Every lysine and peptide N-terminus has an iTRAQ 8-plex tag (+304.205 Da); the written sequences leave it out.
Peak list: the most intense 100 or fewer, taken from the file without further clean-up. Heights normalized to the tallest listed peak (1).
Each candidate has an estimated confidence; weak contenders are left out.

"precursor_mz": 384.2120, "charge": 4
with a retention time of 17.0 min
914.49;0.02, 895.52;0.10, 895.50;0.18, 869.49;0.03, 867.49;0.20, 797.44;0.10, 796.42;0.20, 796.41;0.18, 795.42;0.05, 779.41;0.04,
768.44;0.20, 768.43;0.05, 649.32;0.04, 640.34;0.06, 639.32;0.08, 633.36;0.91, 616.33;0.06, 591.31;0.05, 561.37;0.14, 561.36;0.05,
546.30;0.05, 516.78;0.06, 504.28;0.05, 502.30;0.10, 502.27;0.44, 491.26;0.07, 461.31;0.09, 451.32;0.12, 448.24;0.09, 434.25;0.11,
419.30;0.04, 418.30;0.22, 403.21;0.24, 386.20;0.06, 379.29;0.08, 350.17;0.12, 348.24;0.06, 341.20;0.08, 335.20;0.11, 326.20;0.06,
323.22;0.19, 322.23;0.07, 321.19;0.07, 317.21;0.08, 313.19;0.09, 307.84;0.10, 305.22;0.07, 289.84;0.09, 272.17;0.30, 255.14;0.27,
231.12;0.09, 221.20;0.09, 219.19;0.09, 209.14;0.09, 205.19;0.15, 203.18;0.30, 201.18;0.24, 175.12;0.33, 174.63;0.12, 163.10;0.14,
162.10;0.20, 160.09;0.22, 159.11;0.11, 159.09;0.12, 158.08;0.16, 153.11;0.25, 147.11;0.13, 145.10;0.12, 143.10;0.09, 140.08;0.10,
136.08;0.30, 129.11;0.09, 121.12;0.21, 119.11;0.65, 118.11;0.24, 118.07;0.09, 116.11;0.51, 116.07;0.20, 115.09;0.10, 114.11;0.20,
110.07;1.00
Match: RGDYVHVMPR
Assignment confidence: almost certain, 99%
Mods: only the fixed ones; Calculated monoisotopic mass: 1532.8189 Da; Intensity explained: 49%; Cleavages seen: 8 of 9; Order not fixed by the main ion series: G2-D3
Peaks accounted for: 175.12 is y1+, 272.17 is y2+, 403.21 is y3+, 502.27 is y4+, 461.31 is b1+, 633.36 is b3+, 796.42 is b4+, 895.50 is b5+, 516.78 is b6++, 255.14 is y2-NH3+, 616.33 is b3-NH3+, 779.41 is b4-NH3+, 768.43 is a4+, 231.12 is VM internal, 110.07 is H immonium, 136.08 is Y immonium, 114.11 is reporter ion, 116.11 is reporter ion, 118.11 is reporter ion, 119.11 is reporter ion, 121.12 is reporter ion

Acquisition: This one is from Felis catus. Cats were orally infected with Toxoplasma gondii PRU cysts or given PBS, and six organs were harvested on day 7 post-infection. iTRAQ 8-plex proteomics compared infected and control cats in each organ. Conditions of this sample: time: 7 days post-infection. The proteins had been digested by trypsin. Which instrument? TripleTOF 5600.